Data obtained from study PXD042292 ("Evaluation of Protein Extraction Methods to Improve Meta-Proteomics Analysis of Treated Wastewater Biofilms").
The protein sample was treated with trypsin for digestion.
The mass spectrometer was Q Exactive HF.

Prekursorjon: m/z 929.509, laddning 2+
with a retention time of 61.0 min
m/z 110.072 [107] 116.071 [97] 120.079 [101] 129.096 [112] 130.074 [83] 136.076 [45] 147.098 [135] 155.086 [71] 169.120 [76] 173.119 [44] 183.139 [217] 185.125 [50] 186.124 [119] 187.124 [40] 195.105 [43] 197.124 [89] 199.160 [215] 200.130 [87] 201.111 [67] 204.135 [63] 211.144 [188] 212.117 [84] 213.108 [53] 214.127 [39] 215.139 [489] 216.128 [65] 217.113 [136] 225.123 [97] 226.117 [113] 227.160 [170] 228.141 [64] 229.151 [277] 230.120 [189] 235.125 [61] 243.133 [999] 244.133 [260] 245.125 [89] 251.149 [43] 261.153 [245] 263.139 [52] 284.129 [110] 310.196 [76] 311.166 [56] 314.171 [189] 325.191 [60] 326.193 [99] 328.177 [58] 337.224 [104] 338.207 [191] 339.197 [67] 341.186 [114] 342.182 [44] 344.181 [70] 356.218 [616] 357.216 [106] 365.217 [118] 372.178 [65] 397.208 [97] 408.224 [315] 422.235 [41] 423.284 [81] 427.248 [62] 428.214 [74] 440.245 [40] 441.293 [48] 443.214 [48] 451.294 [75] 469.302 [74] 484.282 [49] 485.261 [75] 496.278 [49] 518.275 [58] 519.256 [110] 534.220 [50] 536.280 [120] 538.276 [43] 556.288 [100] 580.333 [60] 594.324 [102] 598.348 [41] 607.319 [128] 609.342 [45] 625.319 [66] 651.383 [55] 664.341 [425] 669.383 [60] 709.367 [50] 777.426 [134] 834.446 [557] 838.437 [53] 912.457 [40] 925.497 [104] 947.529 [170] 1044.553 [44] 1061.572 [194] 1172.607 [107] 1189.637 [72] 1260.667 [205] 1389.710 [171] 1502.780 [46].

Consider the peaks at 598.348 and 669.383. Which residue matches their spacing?
The gap comes to 71.035. The residue that fits is alanine (A), residue mass 71.037.

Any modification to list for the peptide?
No.

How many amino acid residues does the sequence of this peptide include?
Residue count: 18.

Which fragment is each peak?
204.135 → y2 +GK
261.153 → y3 +G
408.224 → y4 +F
536.280 → y5 +Q
607.319 → y6 +A
664.341 → y7 +G
777.426 → y8 +L
834.446 → y9 +G
947.529 → y10 +L
1061.572 → y11 +N
1189.637 → y12 +Q
1260.667 → y13 +A
1389.710 → y14 +E
1502.780 → y15 +I
243.133 → b2 +EL
356.218 → b3 +L
469.302 → b4 +I
598.348 → b5 +E
669.383 → b6 +A
186.124 → y2-H2O
244.133 → y3-NH3
519.256 → y5-NH3
1044.553 → y11-NH3
1172.607 → y12-NH3
225.123 → b2-H2O
338.207 → b3-H2O
451.294 → b4-H2O
580.333 → b5-H2O
215.139 → a2
314.171 → internal IEA
120.079 → imm(F)

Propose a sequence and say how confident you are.
ELLIEAQNLGLGAQFGGK (confidence 0.99)